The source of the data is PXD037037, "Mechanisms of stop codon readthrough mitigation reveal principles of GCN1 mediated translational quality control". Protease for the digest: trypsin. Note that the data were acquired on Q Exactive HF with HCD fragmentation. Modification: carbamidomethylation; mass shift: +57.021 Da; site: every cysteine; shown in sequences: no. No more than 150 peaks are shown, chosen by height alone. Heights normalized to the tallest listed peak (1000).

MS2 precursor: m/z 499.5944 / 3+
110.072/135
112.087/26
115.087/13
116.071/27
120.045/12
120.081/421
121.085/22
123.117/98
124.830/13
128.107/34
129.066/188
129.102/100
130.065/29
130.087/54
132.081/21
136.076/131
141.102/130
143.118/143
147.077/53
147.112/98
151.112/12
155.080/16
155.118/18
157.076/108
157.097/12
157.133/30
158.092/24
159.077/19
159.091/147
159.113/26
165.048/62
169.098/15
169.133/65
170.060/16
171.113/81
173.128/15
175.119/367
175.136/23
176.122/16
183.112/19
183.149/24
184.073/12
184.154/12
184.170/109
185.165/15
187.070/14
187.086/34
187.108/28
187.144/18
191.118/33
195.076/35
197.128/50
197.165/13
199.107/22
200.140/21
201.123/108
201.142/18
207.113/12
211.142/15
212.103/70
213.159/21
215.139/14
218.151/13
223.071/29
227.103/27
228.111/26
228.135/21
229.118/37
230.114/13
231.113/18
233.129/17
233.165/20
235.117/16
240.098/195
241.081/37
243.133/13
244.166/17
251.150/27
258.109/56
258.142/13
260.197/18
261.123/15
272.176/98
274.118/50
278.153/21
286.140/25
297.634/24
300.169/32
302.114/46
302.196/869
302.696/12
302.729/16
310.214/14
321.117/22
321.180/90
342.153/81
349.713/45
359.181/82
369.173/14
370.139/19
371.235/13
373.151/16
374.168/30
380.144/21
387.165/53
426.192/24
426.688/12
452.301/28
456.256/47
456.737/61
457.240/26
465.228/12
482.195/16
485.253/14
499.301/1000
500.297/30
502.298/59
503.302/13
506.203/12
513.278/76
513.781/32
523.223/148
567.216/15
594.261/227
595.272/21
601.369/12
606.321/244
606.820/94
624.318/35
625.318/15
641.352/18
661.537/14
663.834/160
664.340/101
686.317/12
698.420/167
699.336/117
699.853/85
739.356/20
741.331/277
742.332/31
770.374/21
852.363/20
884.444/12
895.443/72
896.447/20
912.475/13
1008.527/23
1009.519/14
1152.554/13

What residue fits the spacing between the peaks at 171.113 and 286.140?
Observed 115.027, residue mass 115.027, matched to aspartate (D).

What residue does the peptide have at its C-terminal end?
Arginine, R.

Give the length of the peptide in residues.
Number of residues: 12.

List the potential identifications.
{"VADWIGVDRFYR": 0.99}

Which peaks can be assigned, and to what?
175.119	y(1)
485.253	y(3)
641.352	y(4)
321.180	y(4)^2+
912.475	y(7)
456.737	y(7)^2+
513.278	y(8)^2+
606.321	y(9)^2+
663.834	y(10)^2+
171.113	b(2)
286.140	b(3)
158.092	y(1)-17
739.356	y(5)-17
895.443	y(7)-17
1008.527	y(8)-17
624.318	b(6)-18
143.118	a(2)
258.142	a(3)
373.151	ADW internal
112.087	Imm-R-17
120.081	Imm-F
136.076	Imm-Y
159.091	Imm-W
121.085	Imm-F iso1
176.122	y(1) iso1
457.240	y(7)^2+ iso1
513.781	y(8)^2+ iso1
606.820	y(9)^2+ iso1
625.318	b(6)-18 iso1
664.340	y(10)^2+ iso1
896.447	y(7)-17 iso1